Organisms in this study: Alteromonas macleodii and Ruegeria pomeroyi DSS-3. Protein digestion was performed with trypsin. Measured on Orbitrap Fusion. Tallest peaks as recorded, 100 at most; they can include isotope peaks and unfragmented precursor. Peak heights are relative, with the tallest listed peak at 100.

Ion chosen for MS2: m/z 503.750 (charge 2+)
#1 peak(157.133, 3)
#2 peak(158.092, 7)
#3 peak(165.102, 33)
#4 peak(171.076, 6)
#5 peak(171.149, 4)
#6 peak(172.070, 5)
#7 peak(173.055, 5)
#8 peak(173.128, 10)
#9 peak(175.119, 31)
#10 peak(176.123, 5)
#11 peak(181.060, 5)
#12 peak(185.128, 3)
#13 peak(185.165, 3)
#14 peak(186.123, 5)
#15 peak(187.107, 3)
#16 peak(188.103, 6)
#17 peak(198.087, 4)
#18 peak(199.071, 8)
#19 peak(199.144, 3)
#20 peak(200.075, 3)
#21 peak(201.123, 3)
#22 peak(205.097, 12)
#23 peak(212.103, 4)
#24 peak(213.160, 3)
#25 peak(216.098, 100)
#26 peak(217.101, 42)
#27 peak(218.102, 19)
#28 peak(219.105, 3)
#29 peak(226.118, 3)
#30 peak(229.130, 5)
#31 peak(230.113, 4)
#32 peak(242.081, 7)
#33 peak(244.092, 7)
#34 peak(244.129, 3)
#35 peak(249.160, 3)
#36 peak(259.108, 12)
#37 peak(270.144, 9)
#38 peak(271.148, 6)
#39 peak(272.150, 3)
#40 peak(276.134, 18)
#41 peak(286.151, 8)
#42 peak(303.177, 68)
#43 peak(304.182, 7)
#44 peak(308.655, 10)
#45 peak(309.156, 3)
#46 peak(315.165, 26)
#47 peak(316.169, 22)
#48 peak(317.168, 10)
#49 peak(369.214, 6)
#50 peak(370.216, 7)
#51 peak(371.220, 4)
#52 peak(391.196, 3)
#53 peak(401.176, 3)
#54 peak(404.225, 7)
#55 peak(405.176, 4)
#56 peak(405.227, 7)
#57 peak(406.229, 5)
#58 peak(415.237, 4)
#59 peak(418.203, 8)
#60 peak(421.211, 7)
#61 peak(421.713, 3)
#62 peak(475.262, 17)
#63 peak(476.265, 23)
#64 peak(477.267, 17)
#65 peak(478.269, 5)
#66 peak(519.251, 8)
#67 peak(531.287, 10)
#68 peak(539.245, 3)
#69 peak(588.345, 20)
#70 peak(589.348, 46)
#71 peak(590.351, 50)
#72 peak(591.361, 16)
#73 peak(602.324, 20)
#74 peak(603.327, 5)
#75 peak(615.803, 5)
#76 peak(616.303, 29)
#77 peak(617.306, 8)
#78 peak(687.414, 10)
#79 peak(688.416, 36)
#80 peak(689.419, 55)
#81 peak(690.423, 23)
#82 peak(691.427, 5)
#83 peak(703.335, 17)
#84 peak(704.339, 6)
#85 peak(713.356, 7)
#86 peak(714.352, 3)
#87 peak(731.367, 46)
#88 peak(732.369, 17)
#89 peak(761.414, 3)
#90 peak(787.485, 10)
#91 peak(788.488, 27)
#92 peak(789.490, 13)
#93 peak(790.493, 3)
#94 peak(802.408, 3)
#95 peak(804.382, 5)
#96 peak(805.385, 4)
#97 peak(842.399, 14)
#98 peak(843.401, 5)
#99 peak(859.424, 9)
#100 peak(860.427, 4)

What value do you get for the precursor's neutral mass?
Multiplying (m/z − 1.00728) by 2 gives a neutral mass of 1005.485 Da.

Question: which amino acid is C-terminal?
Arginine, i.e. R.

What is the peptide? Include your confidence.
FGVSPGATDR
Confidence: 0.99

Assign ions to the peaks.
158.092 y1-NH3, 175.119 y1, 176.123 y1 isotope, 205.097 b2, 308.655 y6 2+, 309.156 y6 2+ isotope, 391.196 b4, 421.211 y9-H2O 2+, 421.713 y9-H2O 2+ isotope, 519.251 y5, 616.303 b7, 617.306 b7 isotope, 703.335 y7, 704.339 y7 isotope, 802.408 y8, 842.399 y9-NH3, 843.401 y9-NH3 isotope, 859.424 y9, 860.427 y9 isotope
Probably co-isolated: FQEALDQR (2+), giving 276.134 b2, 303.177 y2, 405.176 b3, 418.203 y3, 531.287 y4, 602.324 y5, 731.367 y6